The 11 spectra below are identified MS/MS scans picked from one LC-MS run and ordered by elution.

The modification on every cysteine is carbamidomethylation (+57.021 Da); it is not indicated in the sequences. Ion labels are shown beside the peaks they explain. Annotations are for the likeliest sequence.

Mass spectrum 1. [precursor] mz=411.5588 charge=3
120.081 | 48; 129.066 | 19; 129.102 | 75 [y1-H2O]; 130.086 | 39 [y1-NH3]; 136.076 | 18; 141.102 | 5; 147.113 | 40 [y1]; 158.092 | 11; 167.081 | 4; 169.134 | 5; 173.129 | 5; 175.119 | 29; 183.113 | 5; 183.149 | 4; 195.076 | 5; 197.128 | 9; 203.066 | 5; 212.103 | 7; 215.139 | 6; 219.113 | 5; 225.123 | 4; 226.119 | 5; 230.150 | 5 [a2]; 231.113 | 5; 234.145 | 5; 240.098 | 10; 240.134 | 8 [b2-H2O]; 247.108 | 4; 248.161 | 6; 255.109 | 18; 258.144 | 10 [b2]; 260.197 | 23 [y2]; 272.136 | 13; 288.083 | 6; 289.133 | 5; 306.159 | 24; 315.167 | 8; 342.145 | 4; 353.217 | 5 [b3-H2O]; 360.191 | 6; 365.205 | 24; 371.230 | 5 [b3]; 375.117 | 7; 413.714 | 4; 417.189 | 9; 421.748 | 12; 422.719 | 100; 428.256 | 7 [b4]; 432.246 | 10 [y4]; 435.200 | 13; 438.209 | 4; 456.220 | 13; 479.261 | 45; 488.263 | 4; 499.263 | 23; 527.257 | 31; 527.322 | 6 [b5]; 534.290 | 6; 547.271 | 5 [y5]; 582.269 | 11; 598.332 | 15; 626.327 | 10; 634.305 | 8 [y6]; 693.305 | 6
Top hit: KELGVASDGDLK isolated at M+1 (confidence 0.99)
Theoretical neutral mass: 1230.6456 Da
Protein's organism: Treponema denticola

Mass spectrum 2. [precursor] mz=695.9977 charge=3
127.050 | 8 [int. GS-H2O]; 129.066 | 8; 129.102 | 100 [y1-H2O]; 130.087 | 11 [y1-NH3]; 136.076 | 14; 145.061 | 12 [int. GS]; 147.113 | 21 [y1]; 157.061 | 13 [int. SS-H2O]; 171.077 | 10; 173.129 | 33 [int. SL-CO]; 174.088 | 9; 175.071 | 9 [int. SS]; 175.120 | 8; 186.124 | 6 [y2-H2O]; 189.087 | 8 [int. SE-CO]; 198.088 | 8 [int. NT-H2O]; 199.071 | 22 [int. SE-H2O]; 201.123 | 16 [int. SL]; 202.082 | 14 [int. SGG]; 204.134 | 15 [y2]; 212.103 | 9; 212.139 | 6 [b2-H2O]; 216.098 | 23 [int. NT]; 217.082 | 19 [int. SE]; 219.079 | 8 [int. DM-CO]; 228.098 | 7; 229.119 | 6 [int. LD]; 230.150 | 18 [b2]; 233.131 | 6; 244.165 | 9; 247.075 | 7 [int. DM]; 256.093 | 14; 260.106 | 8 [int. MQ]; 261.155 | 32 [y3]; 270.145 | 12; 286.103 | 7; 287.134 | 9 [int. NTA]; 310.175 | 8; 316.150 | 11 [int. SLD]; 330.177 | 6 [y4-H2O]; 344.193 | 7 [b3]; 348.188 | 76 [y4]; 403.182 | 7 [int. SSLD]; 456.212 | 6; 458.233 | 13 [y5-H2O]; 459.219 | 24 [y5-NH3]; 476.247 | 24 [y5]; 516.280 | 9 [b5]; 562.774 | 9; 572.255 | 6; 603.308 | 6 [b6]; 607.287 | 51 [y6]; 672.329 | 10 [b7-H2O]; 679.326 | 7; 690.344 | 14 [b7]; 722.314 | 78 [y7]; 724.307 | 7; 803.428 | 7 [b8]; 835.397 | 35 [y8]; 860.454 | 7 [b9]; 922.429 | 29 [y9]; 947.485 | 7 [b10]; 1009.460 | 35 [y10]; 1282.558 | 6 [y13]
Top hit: TKNTASSLGSESSLDMQSGGK isolated at M+1 (confidence 0.99)
Theoretical neutral mass: 2083.9692 Da
Protein's organism: Treponema denticola

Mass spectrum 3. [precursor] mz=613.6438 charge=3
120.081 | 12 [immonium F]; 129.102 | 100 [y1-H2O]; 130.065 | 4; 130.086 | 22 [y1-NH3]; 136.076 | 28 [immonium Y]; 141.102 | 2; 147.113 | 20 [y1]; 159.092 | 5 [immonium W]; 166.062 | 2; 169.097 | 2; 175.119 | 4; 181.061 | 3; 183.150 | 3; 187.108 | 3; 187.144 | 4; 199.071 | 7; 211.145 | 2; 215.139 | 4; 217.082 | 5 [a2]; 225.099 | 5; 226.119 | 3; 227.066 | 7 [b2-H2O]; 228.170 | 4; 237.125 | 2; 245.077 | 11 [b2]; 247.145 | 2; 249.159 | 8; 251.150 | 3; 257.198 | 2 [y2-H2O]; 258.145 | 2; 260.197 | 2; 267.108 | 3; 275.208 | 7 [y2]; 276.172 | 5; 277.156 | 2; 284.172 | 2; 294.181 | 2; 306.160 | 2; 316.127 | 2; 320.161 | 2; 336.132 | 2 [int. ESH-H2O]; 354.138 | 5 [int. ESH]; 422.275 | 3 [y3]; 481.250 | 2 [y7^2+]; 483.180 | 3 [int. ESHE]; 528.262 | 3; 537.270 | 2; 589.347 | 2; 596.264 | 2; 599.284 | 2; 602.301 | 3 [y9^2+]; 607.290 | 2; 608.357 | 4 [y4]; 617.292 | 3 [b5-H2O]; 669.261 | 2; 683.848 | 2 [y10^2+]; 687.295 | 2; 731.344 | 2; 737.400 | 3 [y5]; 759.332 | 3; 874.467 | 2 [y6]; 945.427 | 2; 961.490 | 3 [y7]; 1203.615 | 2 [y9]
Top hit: EDVKYLESHEWFKK isolated at M+1 (confidence 0.99)
Theoretical neutral mass: 1836.9046 Da
Protein's organism: Treponema denticola

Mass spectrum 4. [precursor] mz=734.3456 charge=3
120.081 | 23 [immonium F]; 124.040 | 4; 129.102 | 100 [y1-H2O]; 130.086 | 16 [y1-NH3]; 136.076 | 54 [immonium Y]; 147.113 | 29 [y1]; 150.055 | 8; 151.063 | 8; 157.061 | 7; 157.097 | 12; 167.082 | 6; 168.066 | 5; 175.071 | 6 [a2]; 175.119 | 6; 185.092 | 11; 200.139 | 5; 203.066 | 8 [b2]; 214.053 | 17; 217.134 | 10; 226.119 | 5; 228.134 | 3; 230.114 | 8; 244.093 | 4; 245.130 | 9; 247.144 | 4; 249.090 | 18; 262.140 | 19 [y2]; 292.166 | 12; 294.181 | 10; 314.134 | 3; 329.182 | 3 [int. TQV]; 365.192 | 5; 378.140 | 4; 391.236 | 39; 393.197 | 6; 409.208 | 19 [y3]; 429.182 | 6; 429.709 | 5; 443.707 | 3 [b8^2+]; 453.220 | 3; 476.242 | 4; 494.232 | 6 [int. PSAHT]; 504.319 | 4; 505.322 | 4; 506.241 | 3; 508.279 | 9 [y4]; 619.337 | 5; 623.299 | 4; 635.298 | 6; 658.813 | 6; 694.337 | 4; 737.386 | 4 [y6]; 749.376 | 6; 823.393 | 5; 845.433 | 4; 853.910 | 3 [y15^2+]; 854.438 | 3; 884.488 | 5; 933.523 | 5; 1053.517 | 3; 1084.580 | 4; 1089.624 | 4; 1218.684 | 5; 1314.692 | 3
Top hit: SDYKPSAHTEAEFTQVFDK isolated at M+1 (confidence 0.90)
Theoretical neutral mass: 2199.0120 Da
Protein's organism: Treponema denticola

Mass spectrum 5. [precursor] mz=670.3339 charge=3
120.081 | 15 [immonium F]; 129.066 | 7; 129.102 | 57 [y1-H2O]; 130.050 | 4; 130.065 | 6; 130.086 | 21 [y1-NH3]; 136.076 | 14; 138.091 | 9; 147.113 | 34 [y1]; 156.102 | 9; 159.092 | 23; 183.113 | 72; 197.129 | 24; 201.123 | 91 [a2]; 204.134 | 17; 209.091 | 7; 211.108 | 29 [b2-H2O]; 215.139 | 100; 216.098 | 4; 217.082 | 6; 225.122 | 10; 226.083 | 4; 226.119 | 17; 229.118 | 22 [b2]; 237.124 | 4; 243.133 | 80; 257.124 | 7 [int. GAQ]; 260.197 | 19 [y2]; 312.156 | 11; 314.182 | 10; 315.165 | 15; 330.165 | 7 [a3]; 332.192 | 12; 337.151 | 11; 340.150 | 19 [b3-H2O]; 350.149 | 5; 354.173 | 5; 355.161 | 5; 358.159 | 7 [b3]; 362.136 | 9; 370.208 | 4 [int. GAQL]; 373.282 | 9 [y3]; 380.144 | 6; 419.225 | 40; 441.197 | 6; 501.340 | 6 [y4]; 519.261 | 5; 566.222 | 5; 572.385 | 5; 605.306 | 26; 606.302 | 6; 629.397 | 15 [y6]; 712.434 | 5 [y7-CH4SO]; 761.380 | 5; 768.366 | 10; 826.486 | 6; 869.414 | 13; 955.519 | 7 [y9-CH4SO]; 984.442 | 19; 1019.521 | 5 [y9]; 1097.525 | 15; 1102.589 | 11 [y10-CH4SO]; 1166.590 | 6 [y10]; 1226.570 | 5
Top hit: EVELEN[Deamidated]KFENM[Oxidation]GAQLLK (confidence 0.90)
Theoretical neutral mass: 2007.9823 Da
Protein's organism: Treponema denticola

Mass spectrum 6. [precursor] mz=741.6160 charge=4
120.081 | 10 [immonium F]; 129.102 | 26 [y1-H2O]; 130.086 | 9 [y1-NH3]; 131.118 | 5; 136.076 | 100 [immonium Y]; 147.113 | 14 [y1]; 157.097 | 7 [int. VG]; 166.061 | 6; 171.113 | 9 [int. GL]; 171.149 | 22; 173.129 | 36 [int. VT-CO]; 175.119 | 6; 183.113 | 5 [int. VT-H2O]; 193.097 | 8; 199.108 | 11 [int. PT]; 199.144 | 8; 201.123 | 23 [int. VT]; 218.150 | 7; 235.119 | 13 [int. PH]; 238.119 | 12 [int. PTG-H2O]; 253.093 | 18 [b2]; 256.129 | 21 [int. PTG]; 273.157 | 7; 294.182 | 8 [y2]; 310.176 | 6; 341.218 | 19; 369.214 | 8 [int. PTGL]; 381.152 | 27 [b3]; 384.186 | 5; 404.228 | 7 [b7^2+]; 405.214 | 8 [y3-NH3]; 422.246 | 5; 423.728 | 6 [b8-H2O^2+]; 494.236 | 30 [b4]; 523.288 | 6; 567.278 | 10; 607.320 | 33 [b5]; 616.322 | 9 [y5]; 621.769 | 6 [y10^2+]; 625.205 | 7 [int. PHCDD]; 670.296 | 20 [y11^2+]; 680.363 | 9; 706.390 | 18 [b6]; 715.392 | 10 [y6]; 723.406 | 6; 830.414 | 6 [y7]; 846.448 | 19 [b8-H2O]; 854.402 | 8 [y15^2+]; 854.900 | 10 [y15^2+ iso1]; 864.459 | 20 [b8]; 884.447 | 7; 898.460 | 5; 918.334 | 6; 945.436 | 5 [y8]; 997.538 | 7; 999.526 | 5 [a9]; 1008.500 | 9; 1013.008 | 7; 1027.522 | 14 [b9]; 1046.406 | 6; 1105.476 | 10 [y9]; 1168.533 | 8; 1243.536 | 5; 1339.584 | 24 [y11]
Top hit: DHQILVTGYVGAPTGLPHCDDVGHQFK isolated at M+2 (confidence 0.99)
Theoretical neutral mass: 2960.4239 Da
Protein's organism: Treponema denticola

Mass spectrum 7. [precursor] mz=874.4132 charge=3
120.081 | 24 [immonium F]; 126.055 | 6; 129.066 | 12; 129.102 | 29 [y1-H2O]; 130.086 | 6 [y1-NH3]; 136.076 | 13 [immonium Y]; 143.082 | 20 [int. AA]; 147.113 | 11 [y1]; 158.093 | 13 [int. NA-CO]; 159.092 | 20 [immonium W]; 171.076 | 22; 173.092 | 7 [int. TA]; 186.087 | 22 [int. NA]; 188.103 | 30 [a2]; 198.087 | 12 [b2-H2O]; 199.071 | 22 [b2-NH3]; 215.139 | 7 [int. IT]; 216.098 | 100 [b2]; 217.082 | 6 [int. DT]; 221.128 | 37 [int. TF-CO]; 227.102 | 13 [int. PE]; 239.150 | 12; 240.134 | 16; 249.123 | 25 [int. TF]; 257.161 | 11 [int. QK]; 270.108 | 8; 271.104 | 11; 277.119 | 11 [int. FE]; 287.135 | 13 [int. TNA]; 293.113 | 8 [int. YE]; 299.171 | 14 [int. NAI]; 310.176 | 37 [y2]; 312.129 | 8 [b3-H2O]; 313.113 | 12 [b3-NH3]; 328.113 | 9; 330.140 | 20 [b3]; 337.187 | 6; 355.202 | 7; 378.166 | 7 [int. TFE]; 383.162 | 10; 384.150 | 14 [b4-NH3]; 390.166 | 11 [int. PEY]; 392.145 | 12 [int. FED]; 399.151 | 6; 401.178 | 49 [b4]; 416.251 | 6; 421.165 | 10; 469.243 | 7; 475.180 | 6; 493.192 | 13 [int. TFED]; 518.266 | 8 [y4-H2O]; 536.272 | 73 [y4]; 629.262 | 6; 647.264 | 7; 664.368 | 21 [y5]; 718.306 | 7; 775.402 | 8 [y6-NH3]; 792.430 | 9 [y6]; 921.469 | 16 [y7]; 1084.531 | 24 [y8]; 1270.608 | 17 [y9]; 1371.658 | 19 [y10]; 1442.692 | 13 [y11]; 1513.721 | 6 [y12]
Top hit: NTNAITFEDTAATWYEQKPEYK isolated at M+1 (confidence 0.99)
Theoretical neutral mass: 2619.2129 Da
Protein's organism: Treponema denticola

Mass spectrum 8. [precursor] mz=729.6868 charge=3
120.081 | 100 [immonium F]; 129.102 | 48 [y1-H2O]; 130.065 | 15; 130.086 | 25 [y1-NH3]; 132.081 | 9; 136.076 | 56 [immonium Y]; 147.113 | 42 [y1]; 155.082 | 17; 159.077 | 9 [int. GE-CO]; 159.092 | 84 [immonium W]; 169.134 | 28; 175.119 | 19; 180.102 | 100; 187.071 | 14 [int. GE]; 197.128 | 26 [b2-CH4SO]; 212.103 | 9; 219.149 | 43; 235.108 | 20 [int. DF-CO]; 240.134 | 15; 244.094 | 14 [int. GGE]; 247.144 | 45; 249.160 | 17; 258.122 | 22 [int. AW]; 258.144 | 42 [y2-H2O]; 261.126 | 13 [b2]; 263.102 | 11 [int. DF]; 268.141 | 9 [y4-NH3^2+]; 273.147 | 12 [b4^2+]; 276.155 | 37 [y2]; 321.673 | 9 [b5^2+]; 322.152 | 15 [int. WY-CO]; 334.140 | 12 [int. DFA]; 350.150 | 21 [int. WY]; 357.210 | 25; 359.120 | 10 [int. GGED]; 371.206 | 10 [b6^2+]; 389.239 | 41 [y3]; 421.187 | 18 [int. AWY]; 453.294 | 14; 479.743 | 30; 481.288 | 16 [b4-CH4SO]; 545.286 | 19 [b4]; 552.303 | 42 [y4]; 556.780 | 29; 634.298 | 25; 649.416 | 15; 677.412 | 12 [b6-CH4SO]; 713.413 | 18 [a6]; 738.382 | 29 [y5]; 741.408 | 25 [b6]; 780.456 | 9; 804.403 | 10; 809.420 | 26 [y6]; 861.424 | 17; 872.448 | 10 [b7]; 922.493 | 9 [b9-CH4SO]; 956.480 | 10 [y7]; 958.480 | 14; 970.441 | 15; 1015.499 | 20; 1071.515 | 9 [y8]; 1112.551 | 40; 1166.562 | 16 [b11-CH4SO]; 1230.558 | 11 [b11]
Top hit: LM[Oxidation]QRPVMGGEDFAWYLEK isolated at M+1 (confidence 0.99)
Theoretical neutral mass: 2185.0336 Da
Protein's organism: Treponema denticola

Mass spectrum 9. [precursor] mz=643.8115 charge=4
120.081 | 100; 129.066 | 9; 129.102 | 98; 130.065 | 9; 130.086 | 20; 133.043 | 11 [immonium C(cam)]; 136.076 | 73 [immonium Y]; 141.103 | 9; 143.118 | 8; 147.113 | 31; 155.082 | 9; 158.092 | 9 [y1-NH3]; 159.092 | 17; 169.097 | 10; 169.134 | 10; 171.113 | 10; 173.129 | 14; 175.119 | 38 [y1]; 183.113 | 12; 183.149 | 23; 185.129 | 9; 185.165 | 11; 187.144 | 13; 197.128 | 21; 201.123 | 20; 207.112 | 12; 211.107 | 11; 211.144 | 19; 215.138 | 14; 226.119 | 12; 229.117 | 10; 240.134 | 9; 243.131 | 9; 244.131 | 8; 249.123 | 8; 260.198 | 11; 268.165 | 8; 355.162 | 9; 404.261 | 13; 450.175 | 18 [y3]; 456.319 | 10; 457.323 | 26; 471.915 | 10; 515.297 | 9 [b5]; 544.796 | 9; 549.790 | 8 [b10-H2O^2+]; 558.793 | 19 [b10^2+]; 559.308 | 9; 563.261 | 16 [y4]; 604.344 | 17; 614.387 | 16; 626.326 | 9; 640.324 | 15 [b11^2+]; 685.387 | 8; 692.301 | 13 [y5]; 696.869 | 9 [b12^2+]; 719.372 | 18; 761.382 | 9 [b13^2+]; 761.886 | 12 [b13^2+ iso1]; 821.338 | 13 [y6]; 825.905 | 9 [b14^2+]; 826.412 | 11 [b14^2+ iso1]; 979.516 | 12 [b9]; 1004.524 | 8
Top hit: RGSTIVYTTHYLEEVEELCDR isolated at M+2 (confidence 0.99)
Theoretical neutral mass: 2569.2119 Da
Protein's organism: Treponema denticola

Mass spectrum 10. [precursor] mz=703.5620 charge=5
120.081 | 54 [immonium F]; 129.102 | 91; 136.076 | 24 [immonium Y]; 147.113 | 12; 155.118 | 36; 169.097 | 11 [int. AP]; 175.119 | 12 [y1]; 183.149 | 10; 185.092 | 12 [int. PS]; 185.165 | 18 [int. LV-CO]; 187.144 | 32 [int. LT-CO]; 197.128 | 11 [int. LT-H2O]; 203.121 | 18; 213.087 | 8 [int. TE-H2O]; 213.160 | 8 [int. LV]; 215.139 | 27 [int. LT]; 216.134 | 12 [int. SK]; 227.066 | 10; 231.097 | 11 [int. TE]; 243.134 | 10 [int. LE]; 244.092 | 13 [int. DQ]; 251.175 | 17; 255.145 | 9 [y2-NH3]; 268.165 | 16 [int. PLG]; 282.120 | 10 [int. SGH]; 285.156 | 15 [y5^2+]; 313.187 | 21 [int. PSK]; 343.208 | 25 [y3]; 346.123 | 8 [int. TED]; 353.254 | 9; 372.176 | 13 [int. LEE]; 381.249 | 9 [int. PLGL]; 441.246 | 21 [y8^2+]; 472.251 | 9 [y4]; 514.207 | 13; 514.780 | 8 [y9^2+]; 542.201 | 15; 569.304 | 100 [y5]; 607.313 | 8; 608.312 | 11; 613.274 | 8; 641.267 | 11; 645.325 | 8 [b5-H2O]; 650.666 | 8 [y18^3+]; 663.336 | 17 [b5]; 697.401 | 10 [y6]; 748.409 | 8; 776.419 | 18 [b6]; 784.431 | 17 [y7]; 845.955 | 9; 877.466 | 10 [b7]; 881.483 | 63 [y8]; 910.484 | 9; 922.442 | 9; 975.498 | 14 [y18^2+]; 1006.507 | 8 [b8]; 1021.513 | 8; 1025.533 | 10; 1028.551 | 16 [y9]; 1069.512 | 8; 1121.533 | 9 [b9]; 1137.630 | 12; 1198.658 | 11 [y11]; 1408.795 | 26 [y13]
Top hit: KYLEELTEDQTLVMESGHPLGLFPSKPEAPR isolated at M+2 (confidence 0.98)
Theoretical neutral mass: 3510.7705 Da
Protein's organism: Treponema denticola

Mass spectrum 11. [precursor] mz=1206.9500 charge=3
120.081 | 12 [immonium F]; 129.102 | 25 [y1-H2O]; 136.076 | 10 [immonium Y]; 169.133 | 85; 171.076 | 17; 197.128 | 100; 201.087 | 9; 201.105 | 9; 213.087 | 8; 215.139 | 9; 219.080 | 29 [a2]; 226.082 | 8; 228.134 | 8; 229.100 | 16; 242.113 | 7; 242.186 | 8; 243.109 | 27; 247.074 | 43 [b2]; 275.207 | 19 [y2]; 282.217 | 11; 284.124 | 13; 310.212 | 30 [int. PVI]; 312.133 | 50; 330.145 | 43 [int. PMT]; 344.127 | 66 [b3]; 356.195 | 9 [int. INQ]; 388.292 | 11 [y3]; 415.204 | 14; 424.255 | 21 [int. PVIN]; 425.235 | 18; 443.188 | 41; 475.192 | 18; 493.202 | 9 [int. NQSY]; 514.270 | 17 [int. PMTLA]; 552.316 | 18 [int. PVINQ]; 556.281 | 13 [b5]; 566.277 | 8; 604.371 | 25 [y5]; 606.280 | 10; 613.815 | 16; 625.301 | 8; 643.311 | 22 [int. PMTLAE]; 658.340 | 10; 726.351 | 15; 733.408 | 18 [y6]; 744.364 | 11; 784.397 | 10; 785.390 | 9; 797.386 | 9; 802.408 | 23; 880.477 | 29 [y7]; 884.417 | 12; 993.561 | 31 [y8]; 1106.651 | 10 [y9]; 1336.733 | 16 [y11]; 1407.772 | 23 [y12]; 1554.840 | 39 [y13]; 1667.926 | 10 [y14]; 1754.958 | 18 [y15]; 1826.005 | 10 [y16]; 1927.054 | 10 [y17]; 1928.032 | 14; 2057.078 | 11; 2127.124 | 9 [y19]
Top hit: DMPVINQSYPMTLAETASIFAETILFESEIKK isolated at M+2 (confidence 0.95)
Theoretical neutral mass: 3615.8092 Da
Protein's organism: Treponema denticola

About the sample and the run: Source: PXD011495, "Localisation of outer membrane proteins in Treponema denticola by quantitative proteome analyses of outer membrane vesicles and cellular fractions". Species: Treponema denticola ATCC 35405. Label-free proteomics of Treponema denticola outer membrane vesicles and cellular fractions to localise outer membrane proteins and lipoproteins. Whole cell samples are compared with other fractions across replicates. Conditions of this sample: strain: ATCC 35405. Protease: trypsin. Instrument: Q Exactive.